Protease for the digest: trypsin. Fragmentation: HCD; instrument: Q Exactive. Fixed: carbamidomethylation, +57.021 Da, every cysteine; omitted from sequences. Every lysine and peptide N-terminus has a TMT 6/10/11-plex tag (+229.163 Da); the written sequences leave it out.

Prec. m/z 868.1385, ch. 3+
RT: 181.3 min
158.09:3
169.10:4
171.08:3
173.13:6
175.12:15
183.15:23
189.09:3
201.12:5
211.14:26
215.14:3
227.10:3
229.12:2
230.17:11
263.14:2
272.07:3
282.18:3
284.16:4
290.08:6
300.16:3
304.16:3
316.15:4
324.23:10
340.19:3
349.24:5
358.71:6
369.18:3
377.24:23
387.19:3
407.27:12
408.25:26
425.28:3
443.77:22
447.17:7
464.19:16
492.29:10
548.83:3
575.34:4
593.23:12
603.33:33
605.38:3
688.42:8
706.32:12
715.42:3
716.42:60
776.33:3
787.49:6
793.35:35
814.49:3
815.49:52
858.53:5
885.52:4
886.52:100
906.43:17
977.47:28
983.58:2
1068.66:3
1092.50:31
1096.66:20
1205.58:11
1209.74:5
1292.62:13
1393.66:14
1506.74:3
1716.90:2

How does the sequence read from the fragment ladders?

Precursor m/z 868.1385, charge 3+, neutral mass 2601.394 Da.

y ions, from the C-terminus, starting at water plus a proton (19.018):
y1 175.12: +156.10 = R
y2 304.16: +129.04 = E
y3 464.19: +160.03 = C(+57.02)
y4 593.23: +129.04 = E
y5 706.32: +113.09 = L/I
y6 793.35: +87.03 = S
y7 906.43: +113.08 = L/I
y8 977.47: +71.04 = A
y9 1092.50: +115.03 = D
y10 1205.58: +113.08 = L/I
y11 1292.62: +87.04 = S
y12 1393.66: +101.04 = T
y13 1506.74: +113.08 = L/I
Delta mass, final y ion to intact peptide (MH+): 1095.66 = a gap, not read here

b series, read from the N-terminus, starting from a proton (1.007):
b1 377.24: +376.23 = F with the terminal +229.16
b3 603.33: +226.09 = a gap (could be E + P, in either order)
b4 716.42: +113.09 = L/I
b5 815.49: +99.07 = V
b6 886.52: +71.03 = A
b7 983.58: +97.06 = P
b8 1096.66: +113.08 = L/I
b9 1209.74: +113.08 = L/I

Putting the steps together: F[gap 226.09]LVAPLLTSLDALSLECER. This is not a full sequence. Leu and Ile weigh the same, so both are written L.

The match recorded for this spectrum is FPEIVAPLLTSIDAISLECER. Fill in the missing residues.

226.09 Da is PE, whose residues add up to 226.095.
Whole peptide: calculated 2601.393 Da, measured 2601.394.

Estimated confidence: 99%
Identified fragments:
m/z 158.09: y1-NH3
m/z 169.10: internal AP
m/z 171.08: internal TS-H2O
m/z 173.13: internal SI-CO
m/z 175.12: y1
m/z 183.15: internal PL-CO
m/z 189.09: internal TS
m/z 201.12: internal SI
m/z 211.14: internal PL
m/z 215.14: internal LT
m/z 227.10: internal PE
m/z 229.12: internal ID
m/z 230.17: cleaved tag
m/z 272.07: internal EC-H2O
m/z 282.18: internal APL
m/z 290.08: internal EC
m/z 300.16: internal IDA
m/z 304.16: y2
m/z 316.15: internal SID
m/z 324.23: internal PLL
m/z 340.19: internal PEI
m/z 349.24: a1
m/z 377.24: b1
m/z 387.19: internal SIDA
m/z 425.28: internal PLLT
m/z 447.17: y3-NH3
m/z 464.19: y3
m/z 575.34: a3
m/z 593.23: y4
m/z 603.33: b3
m/z 688.42: a4
m/z 706.32: y5
m/z 716.42: b4
m/z 776.33: y6-NH3
m/z 787.49: a5
m/z 793.35: y6
m/z 815.49: b5
m/z 858.53: a6
m/z 886.52: b6
m/z 906.43: y7
m/z 977.47: y8
m/z 983.58: b7
m/z 1068.66: a8
m/z 1092.50: y9
m/z 1096.66: b8
m/z 1205.58: y10
m/z 1209.74: b9
m/z 1292.62: y11
m/z 1393.66: y12
m/z 1506.74: y13